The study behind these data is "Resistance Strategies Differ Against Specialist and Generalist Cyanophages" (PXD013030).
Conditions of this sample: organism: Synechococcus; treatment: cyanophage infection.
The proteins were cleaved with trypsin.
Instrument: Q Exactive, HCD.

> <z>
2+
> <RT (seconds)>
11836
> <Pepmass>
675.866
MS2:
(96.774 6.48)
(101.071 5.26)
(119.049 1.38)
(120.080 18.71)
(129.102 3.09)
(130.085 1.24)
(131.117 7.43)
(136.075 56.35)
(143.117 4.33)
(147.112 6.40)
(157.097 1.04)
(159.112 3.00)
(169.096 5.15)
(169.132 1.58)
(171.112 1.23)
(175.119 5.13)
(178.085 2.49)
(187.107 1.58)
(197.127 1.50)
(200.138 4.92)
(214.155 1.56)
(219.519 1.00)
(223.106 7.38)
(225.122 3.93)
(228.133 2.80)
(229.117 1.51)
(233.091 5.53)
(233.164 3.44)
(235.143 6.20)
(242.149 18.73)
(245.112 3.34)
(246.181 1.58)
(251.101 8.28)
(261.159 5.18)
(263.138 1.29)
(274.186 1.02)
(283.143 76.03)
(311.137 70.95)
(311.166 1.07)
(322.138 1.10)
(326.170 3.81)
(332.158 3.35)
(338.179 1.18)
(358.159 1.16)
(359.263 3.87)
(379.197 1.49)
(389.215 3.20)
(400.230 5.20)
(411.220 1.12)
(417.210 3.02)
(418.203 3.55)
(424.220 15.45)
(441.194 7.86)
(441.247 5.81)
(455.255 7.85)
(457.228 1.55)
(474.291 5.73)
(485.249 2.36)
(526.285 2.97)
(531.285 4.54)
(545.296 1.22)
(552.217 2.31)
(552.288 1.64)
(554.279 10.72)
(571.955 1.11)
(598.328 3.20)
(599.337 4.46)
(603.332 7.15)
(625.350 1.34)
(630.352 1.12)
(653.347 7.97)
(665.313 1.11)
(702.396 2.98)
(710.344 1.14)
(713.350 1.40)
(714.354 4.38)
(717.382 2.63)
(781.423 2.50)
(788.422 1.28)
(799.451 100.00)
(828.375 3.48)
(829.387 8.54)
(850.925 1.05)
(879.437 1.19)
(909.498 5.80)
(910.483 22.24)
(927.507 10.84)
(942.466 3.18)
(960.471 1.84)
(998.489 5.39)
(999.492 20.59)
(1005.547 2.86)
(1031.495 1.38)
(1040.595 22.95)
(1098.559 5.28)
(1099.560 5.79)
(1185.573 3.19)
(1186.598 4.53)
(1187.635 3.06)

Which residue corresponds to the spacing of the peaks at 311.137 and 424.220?
For a gap of 113.083, the match is leucine or isoleucine (L/I), with residue mass 113.084.

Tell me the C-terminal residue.
That is lysine (K).

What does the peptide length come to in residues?
Its length is 11 residues.

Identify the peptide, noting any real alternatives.
YFLQPVEDLVK - firm, 99%

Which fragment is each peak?
101.071 is immonium Q, 120.080 is immonium F, 129.102 is y1-H2O, 130.085 is y1-NH3, 136.075 is immonium Y, 147.112 is y1, 169.132 is internal PV-CO, 197.127 is internal PV, 214.155 is internal LQ-CO, 229.117 is internal VE, 233.164 is internal FL-CO, 242.149 is internal LQ, 246.181 is y2, 261.159 is internal FL, 283.143 is a2, 311.137 is b2, 326.170 is internal PVE, 358.159 is internal EDL, 359.263 is y3, 389.215 is internal FLQ, 400.230 is y7++, 424.220 is b3, 441.194 is internal PVED, 455.255 is y8-H2O++, 457.228 is internal VEDL, 474.291 is y4, 554.279 is internal PVEDL, 603.332 is y5, 653.347 is internal PVEDLV, 702.396 is y6, 799.451 is y7, 909.498 is y8-H2O, 910.483 is y8-NH3, 927.507 is y8, 1040.595 is y9, 1186.598 is b10-H2O